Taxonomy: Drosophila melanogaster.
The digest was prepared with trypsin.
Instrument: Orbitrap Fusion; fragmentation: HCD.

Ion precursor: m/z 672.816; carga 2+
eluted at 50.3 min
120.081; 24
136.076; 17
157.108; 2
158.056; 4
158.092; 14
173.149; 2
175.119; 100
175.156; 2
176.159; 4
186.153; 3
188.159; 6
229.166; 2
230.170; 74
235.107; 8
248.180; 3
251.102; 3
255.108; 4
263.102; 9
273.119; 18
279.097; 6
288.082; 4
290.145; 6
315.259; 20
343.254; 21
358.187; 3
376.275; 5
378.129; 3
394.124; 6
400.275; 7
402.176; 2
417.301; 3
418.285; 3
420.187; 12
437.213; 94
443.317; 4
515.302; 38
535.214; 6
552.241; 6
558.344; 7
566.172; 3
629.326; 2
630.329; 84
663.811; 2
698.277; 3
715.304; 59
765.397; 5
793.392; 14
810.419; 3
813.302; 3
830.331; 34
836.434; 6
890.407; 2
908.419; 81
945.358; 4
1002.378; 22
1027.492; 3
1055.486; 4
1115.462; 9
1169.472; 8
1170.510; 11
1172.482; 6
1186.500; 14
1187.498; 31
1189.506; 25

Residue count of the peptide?
9 amino acid residues.

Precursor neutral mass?
1343.617 Da, found by subtracting 1.00728 from the m/z and multiplying the difference by 2.

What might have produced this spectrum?
(tmt)-LGDDYDFDR
Match confidence: 99%

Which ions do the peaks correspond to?
ion	m/z
y1	175.119
y3	437.213
b4	630.329
b6	908.419
intact tag	230.170
y5	715.304
b3	515.302
y6	830.331
Imm-F	120.081
y8	1002.378
b1	343.254
a1	315.259
y2-NH3	273.119
Imm-Y	136.076
y1-NH3	158.092
b5	793.392
y3-NH3	420.187
b8	1170.510
int. DF	263.102
int. DF-CO	235.107
b2	400.275
y2	290.145
y4-NH3	535.214
int. DY	279.097
y4	552.241
int. DDY	394.124
a5	765.397
b7	1055.486
int. GDD	288.082
y7	945.358
a7	1027.492
y5-NH3	698.277
int. DY-CO	251.102
y6-NH3	813.302
int. DFD	378.129
precursor-H2O++	663.811
b6-H2O	890.407
y1-H2O	157.108

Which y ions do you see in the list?
y1, y2, y3, y4, y5, y6, y7 and y8.

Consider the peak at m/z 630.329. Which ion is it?
At m/z 630.329 the ion is b4, which denotes the first 4 residues (LGDD), charge 1+.

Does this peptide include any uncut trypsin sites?
No missed sites.

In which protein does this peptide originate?
Signal recognition particle receptor subunit alpha homolog (SrpRalpha, Q9U5L1), residues 100 to 108.